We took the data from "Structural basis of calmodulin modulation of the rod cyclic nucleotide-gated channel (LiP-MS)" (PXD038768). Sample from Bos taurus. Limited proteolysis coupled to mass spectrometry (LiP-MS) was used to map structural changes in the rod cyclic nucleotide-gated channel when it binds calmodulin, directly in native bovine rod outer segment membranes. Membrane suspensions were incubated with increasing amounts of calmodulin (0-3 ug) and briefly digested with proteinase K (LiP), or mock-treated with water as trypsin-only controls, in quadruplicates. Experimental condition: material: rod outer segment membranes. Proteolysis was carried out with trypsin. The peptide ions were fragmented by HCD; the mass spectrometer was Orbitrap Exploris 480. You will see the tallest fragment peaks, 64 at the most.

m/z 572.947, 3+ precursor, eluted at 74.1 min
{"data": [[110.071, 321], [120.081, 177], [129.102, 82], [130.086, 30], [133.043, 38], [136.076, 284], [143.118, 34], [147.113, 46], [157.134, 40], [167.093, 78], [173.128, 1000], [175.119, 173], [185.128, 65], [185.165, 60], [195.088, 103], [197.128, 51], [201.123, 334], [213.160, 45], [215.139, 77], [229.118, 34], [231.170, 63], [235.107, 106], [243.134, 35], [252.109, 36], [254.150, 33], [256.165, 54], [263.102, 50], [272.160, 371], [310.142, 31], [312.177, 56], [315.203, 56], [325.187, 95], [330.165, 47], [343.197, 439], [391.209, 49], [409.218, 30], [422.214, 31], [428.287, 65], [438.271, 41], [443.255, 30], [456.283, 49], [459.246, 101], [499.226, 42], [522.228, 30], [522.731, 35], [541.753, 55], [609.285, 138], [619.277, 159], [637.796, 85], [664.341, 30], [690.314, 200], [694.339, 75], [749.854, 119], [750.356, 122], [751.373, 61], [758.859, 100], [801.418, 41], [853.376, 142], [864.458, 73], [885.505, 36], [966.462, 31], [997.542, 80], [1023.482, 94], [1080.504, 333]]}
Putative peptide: SLELGHGGLYAC(+57.02)FHR
Chance of being right: 99%
Close rivals: none found
PTMs: carbamidomethylation on C12
Theoretical neutral mass: 1715.8202 Da
Intensity explained: 67%
Bonds covered: 13 of 14
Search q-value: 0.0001
Protein: Ciliary neurotrophic factor receptor subunit alpha (CNTFR, F1MLR4)
Protein's organism: Bos taurus
Precursor neutral mass: 1715.819 Da
Order not shown by the fragments: S1-L2
Matched peaks: 110.071: imm. H | 120.081: imm. F | 133.043: imm. C(cam) | 136.076: imm. Y | 167.093: internal-GH-CO | 173.128: a2 | 175.119: y1 | 195.088: internal-GH | 201.123: b2 | 215.139: internal-LE-CO | 235.107: internal-YA | 243.134: internal-LE | 252.109: internal-GHG | 310.142: y4^2 | 312.177: y2 | 330.165: b3 | 443.255: b4 | 459.246: y3 | 609.285: y10^2 | 619.277: y4 | 637.796: y11^2 | 690.314: y5 | 749.854: y13-H2O^2 | 750.356: y13-H2O^2 13C | 751.373: b8 | 758.859: y13^2 | 853.376: y6 | 864.458: b9 | 966.462: y7 | 1023.482: y8 | 1080.504: y9